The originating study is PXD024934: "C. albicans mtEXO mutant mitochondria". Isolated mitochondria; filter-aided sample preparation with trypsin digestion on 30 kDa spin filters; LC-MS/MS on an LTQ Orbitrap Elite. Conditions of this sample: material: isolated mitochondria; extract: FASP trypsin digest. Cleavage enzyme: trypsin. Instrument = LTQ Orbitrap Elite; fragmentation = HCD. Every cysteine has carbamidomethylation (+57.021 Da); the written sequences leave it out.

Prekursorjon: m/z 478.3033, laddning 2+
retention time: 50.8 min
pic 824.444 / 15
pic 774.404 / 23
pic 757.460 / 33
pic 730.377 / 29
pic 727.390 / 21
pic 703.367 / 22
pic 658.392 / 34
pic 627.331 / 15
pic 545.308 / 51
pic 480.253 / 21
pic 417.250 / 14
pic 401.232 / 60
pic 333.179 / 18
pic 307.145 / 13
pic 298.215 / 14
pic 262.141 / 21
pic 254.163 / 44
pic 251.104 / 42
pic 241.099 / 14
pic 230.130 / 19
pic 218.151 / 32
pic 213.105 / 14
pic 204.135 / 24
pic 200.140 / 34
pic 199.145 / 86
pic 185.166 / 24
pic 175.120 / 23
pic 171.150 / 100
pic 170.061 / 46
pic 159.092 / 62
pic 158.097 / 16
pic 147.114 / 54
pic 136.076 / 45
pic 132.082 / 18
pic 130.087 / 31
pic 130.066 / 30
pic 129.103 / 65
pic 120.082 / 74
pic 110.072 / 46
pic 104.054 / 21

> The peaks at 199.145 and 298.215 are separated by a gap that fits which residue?
The residue mass of valine (V) is 99.068, which matches the gap of 99.070.

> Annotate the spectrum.
147.114,y_1
204.135,y_2
417.250,y_5
545.308,y_7
658.392,y_8
757.460,y_9
199.145,b_2
298.215,b_3
129.103,y_1-H2O
130.087,y_1-NH3
171.150,a_2

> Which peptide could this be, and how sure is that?
1) VVVLGAGGVGK	0.99

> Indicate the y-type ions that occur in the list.
y1, y2, y5, y7, y8 and y9.

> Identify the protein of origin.
Ras-related protein RSR1 (RSR1, P52498), residues 6 to 16.

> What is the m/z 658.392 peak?
The peak at m/z 658.392 is y_8: the last 8 residues (LGAGGVGK), charge 1+.